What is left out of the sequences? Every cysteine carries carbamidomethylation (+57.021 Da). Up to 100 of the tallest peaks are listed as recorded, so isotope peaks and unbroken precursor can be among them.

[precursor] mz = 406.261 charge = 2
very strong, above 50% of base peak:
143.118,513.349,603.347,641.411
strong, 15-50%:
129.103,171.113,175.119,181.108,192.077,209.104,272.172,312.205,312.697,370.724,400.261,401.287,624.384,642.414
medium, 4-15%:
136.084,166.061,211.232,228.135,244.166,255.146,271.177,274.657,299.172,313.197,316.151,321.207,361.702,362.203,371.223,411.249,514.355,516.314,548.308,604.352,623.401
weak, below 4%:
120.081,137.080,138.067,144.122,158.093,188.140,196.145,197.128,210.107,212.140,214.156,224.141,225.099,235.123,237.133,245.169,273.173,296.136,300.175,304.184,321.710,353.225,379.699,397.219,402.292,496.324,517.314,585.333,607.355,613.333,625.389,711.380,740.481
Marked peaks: y1 = 175.119; y2 = 272.172; y4 = 513.349; y5 = 641.411; y5^2 = 321.207; y6 = 740.481; b2 = 171.113; b3 = 299.172; y1-NH3 = 158.093; y2-NH3 = 255.146; y4-NH3 = 496.324; y5-NH3 = 624.384; y5-NH3^2 = 312.697; a2 = 143.118; a3 = 271.177; int VQ = 228.135; a2 M+1 = 144.122; y2 M+1 = 273.173; b3 M+1 = 300.175; y5-NH3^2 M+1 = 313.197; y5^2 M+1 = 321.710; y4 M+1 = 514.355; y5-NH3 M+1 = 625.389; y5 M+1 = 642.414
Possible identities:
  AVQLKPR (confidence 0.99)
PTMs: none; Molecular formula: C36H66N12O9; Matched intensity: 54%; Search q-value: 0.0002; Protein: Outer membrane protein assembly factor BamA (bamA, Q57CY5); Residues: 128-134; Observed mass: 810.507 Da; Residues the ladder does not order: L4-K5

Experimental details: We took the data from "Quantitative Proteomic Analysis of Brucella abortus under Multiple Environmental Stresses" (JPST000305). organism=Brucella abortus. Cells were washed, sonicated in lysis buffer, then proteins were reduced, alkylated and trypsin-digested in solution. Nano-LC C18, 195 min gradient, Q Exactive HF, data-dependent top-15 HCD, label-free quantification with Proteome Discoverer/SEQUEST. Experimental condition: strain: 104-M; material: cells. Enzymatic digestion was performed using trypsin.